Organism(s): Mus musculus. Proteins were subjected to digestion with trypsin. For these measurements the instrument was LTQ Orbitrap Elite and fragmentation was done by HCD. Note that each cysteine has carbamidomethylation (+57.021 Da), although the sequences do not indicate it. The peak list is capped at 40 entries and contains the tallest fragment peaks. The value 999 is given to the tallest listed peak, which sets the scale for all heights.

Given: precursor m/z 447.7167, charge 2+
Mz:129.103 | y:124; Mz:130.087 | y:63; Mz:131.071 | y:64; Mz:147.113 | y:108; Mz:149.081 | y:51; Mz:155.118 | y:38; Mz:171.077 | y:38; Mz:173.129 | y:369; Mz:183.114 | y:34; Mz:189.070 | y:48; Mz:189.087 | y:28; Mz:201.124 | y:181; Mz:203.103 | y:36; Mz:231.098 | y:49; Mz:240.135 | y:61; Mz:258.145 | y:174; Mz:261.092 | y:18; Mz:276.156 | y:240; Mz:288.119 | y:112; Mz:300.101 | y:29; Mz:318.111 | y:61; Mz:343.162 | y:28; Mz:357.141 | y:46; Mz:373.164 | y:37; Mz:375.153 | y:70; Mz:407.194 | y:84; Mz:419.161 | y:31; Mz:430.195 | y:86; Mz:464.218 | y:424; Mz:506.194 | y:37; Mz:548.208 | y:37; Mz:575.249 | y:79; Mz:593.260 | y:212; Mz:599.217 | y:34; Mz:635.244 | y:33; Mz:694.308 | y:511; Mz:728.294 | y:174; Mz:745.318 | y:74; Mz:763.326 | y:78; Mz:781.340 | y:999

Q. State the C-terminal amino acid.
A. K (lysine).

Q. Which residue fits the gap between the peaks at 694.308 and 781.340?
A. The gap amounts to 87.032; the matching residue is serine (S) at residue mass 87.032.

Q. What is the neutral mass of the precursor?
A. Take the m/z, subtract 1.00728, multiply what remains by 2, and you get 893.419 Da.

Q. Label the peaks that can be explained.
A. y1 147.113, y2 276.156, y3 407.194, y4 464.218, y5 593.260, y6 694.308, y7 781.340, b2 201.124, y1-18 129.103, y1-17 130.087, y2-18 258.145, y5-18 575.249, y7-18 763.326, b2-18 183.114, a2 173.129, internal ST-18 171.077, internal GM 189.070, internal ST 189.087, internal TE-28 203.103, internal TE 231.098, internal ME 261.092, internal TEG 288.119, internal EGM-18 300.101, internal EGM 318.111, internal STEG 375.153, internal TEGM 419.161

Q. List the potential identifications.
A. ISTEGMEK (0.99)

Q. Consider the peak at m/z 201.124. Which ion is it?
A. It is b2 at m/z 201.124: the first 2 residues (IS), charge 1+.

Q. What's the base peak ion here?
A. You are looking at y7 at m/z 781.340, which corresponds to the last 7 residues (STEGMEK), charge 1+.

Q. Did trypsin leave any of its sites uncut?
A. No.